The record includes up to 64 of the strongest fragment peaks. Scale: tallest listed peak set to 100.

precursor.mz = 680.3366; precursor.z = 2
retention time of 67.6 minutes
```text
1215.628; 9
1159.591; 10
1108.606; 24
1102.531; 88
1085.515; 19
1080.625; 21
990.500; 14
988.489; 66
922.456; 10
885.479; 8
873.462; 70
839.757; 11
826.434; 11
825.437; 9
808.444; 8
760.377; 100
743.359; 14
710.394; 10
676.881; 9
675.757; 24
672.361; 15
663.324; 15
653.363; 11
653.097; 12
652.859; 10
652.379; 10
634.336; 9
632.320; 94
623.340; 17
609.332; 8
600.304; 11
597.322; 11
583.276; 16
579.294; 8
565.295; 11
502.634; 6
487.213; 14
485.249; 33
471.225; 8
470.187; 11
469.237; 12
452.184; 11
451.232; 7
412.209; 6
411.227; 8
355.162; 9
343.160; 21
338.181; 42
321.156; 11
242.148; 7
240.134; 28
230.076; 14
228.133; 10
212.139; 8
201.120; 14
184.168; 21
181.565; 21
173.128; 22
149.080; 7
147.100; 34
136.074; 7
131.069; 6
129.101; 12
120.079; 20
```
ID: GSLNDLQFFRY
Probability correct: 99%
Modified residues: none
Theoretical neutral mass: 1358.6619 Da
Share of listed intensity explained: 58%
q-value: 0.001
Protein's organism: Homo sapiens
Measured neutral mass: 1358.659 Da
Residues the ladder does not order: G1-S2, R10-Y11
Fragment matches: imm(F) at 120.079; imm(Y) at 136.074; LN internal at 228.133; ND internal at 230.076; b3-18 at 240.134; LQ internal at 242.148; y2-17 at 321.156; y2 at 338.181; LND internal at 343.160; b4-17 at 355.162; b5-17 at 470.187; y3 at 485.249; b5 at 487.213; b6-17 at 583.276; b6 at 600.304; y4 at 632.320; y5-17 at 743.359; y5 at 760.377; y6 at 873.462; y7 at 988.489; y8-17 at 1085.515; y8 at 1102.531; y9 at 1215.628

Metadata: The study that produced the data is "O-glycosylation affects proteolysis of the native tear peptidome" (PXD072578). The sample material stems from Homo sapiens. Tear proteins reduced (DTT) and alkylated (IAA), passed through 10 kDa filter; filtrate peptides desalted on Strata-X SPE; nanoLC on Ultimate3000 with Orbitrap Eclipse, HCD-product-dependent ETD/EThcD; Byonic search. Recorded for this sample: material: tear fluid; extract: endogenous peptides (10 kDa filtrate). Take into account that no protease digestion was applied to these peptides. Instrument and fragmentation method: Orbitrap Eclipse, HCD.